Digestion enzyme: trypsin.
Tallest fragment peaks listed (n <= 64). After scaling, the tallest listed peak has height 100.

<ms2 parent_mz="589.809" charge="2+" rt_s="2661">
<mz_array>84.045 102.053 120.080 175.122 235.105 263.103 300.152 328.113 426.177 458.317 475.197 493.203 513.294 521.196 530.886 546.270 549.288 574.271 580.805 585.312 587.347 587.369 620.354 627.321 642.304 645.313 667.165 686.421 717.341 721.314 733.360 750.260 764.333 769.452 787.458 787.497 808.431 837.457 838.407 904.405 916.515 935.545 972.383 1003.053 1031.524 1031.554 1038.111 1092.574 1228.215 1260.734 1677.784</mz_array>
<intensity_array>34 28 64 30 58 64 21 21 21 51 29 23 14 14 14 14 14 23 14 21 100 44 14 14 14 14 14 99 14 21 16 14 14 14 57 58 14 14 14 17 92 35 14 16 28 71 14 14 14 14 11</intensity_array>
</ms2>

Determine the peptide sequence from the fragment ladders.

Precursor: m/z 589.809; charge: 2+; neutral mass: 1177.603 Da.

y ladder (C-terminus first), start = water + proton (19.018):
y1 175.122: +156.104 = R
y ion 458.317: +283.195 = a gap of unknown composition
y ion 587.347: +129.030 = E
y ion 686.421: +99.074 = V
y ion 787.458: +101.037 = T
y ion 916.515: +129.057 = E
y ion 1031.524: +115.009 = D
The last y ion falls 147.09 short of MH+, which corresponds to F

b ions: N-terminus first, starting mass one proton (1.007):
b2 263.103: +262.096 = tentatively D + F, or M + M, order unknown
b ion 721.314: +458.211 = a gap of unknown composition

These singly charged ions give only part of the sequence: FDETVE{283.195}R.

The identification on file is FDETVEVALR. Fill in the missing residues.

Gap 283.195 -> VAL (283.190)
Calculated mass 1177.598 Da; observed 1177.603 Da.

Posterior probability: 99%
Peak identities: 587.347 y5 | 686.421 y6 | 916.515 y8 | 120.080 immonium F | 263.103 b2 | 235.105 a2 | 787.458 y7 | 458.317 y4 | 84.045 immonium E-H2O | 175.122 y1 | 1031.524 y9 | 721.314 b6 | 580.805 p-H2O++ | 769.452 y7-H2O